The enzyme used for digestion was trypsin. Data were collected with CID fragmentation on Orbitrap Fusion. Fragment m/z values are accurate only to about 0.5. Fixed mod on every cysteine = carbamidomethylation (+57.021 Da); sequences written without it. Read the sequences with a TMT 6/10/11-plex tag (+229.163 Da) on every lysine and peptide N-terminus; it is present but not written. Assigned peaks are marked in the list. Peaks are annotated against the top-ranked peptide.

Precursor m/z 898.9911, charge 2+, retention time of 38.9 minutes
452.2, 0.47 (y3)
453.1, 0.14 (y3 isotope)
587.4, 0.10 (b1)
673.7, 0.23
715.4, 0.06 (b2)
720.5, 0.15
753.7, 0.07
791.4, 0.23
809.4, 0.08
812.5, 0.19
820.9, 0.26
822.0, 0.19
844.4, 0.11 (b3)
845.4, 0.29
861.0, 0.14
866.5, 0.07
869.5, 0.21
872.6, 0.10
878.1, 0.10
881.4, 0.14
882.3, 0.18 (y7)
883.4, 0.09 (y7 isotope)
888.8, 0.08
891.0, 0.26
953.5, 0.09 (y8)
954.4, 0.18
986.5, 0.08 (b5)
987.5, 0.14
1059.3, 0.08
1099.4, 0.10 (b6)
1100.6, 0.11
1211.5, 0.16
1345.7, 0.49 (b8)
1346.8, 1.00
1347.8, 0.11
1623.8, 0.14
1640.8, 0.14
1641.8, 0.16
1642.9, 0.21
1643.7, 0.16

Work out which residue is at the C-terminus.
R = arginine.

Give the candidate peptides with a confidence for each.
- KQEAAIMDYNR	very high

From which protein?
Laminin subunit gamma-1 (LAMC1, P11047), residues 1567 to 1577.